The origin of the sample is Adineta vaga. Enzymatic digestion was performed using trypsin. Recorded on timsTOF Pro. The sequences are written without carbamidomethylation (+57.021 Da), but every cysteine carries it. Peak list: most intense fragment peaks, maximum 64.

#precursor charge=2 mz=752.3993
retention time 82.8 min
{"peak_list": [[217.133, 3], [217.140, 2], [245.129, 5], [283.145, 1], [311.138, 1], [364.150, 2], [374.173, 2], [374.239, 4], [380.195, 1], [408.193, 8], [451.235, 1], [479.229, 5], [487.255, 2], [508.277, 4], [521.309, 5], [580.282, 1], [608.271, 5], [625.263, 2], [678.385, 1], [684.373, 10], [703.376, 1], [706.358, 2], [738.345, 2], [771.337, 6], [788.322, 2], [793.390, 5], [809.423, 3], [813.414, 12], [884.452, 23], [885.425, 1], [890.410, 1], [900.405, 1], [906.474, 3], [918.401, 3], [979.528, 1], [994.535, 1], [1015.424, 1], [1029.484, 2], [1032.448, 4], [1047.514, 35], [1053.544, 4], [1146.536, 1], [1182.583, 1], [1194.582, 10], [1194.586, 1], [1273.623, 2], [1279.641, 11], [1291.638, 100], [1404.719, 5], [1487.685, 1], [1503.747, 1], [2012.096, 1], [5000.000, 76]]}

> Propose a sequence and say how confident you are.
VLPFYAEYFNIK
Est. probability: 99%

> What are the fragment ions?
| m/z | ion |
|---|---|
| 374.239 | y3 |
| 521.309 | y4 |
| 684.373 | y5 |
| 813.414 | y6 |
| 884.452 | y7 |
| 1047.514 | y8 |
| 1194.582 | y9 |
| 1291.638 | y10 |
| 1404.719 | y11 |
| 1273.623 | y10-H2O |
| 217.133 | int PF-CO |
| 245.129 | int PF |
| 283.145 | int FY-CO |
| 311.138 | int FY |
| 364.150 | int YAE |
| 408.193 | int PFY |
| 479.229 | int PFYA |
| 608.271 | int PFYAE |
| 771.337 | int PFYAEY |

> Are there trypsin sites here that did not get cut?
It has none.

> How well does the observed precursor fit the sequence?
+2.1 ppm, based on a calculated m/z of 752.3978.

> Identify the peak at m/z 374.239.
The peak at m/z 374.239 is assigned to y3, which represents the last 3 residues (NIK), charge 1+.

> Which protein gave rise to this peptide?
Puromycin-sensitive aminopeptidase (EDS130_LOCUS18111, A0A814LHA1, Adineta ricciae), residues 247 to 258; number of other genes with the same peptide: 15.